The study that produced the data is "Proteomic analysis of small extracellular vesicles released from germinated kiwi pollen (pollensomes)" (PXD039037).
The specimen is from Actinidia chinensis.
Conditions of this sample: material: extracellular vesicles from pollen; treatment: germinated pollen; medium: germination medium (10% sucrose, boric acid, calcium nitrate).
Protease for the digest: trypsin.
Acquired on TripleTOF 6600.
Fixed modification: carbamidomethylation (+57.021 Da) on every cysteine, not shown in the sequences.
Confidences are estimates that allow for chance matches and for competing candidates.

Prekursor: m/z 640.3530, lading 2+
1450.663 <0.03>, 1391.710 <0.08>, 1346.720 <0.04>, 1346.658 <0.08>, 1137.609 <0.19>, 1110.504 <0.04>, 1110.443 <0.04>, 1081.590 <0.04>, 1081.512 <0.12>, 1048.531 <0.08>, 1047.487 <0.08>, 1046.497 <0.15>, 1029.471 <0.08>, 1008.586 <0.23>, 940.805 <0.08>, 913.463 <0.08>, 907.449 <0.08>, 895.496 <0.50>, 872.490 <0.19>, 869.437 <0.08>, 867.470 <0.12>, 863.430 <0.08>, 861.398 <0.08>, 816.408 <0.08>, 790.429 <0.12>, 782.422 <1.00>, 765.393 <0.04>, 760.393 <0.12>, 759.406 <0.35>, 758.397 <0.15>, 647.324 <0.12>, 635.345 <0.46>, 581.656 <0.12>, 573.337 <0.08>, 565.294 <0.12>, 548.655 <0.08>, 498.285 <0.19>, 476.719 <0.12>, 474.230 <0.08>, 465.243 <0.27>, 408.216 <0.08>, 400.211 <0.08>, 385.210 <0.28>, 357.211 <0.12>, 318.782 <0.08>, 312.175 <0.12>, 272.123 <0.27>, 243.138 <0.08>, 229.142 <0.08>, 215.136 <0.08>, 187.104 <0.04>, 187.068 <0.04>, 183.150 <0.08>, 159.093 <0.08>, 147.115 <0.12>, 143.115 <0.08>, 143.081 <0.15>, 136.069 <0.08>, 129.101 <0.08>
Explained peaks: 147.115 (y_1 +K), 408.216 (y_3 +FN), 465.243 (y_4 +G), 635.345 (y_6 +GL), 782.422 (y_7 +F), 895.496 (y_8 +L), 1008.586 (y_9 +I), 1137.609 (y_10 +E), 143.081 (b_2 +AA), 272.123 (b_3 +E), 385.210 (b_4 +I), 498.285 (b_5 +L), 872.490 (b_9), 129.101 (y_1-H2O), 765.393 (y_7-NH3), 357.211 (a_4)
Top candidate: AAEILFGLGFNK
Probability: 0.99
Modifications: none | Calculated mass: 1278.6972 Da | Mass error: -4.5 ppm | Share of listed intensity explained: 52% | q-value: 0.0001 | Residues whose order the peaks leave open: G7-L8, F10-N11